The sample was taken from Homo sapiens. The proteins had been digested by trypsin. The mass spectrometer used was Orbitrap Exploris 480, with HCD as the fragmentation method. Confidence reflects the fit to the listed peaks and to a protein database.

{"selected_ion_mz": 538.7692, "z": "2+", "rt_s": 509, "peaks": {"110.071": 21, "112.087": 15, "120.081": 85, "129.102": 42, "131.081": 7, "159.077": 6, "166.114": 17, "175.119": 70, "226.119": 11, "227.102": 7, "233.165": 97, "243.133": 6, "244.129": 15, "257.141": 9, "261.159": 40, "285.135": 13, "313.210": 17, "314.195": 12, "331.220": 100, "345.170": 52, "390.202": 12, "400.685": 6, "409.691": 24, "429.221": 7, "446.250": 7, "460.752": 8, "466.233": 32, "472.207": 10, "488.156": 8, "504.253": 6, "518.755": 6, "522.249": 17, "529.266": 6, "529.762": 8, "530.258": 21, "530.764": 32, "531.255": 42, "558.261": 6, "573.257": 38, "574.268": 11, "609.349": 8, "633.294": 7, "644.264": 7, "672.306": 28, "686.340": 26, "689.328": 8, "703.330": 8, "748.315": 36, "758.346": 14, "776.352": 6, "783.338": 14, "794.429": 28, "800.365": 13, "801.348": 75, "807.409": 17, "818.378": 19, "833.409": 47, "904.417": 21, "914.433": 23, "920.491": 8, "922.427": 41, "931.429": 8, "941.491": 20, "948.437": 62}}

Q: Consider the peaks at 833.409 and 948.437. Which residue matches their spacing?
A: A gap of 115.028 fits aspartate (D), residue mass 115.027.

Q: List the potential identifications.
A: KDFLTC(cam)HR
Assignment confidence: 0.99

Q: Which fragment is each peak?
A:
120.081	F immonium
175.119	y1
948.437	y7
833.409	y6
573.257	y4
686.340	y5
110.071	H immonium
530.258	parent-NH3++
244.129	b2
112.087	R-NH3 immonium
226.119	b2-H2O
472.207	y3
529.762	parent-H2O++
227.102	b2-NH3
Probably mixed in: FLENEDRR, charge 2, m/z 539.77; its peaks: b2 261.159, y2 331.220, b3 390.202, y3 446.250, b6 748.315, y6 818.378, b7 904.417